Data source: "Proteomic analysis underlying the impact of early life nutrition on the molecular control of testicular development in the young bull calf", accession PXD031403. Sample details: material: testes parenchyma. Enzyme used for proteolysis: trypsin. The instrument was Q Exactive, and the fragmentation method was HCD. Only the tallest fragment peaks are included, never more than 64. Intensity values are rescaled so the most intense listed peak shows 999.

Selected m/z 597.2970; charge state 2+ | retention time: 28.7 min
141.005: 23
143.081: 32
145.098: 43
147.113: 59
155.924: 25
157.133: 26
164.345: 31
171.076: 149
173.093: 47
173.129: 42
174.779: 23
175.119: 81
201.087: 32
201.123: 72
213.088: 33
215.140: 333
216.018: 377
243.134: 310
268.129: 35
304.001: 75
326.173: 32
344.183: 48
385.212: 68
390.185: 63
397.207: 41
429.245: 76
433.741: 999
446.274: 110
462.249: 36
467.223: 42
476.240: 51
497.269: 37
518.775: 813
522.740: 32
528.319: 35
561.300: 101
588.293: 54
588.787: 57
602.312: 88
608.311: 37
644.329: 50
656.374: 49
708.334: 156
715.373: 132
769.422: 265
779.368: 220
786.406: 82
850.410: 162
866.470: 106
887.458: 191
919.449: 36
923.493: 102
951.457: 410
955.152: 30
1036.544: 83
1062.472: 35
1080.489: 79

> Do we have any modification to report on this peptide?
Yes, report oxidation on M6.

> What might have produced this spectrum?
IETAAM(+15.99)DGTLR
Conf.: 99%

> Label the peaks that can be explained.
  175.119 y1
  215.140 a2
  243.134 b2
  326.173 b3-H2O
  344.183 b3
  390.185 y7^2
  397.207 b4-H2O
  429.245 y4-NH3
  446.274 y4
  467.223 y9-H2O^2
  476.240 y9^2
  561.300 y5
  588.293 precursor-H2O^2
  588.787 precursor-NH3^2
  708.334 y6
  715.373 y7-CH4SO
  779.368 y7
  786.406 y8-CH4SO
  850.410 y8
  887.458 y9-CH4SO
  951.457 y9
  1062.472 y10-H2O
  1080.489 y10

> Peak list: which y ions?
y1, y4, y5, y6, y7, y8, y9 and y10.

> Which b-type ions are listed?
b2 and b3.

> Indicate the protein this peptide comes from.
Prolow-density lipoprotein receptor-related protein 1 (LRP1, E1BGJ0), residues 4028 to 4038.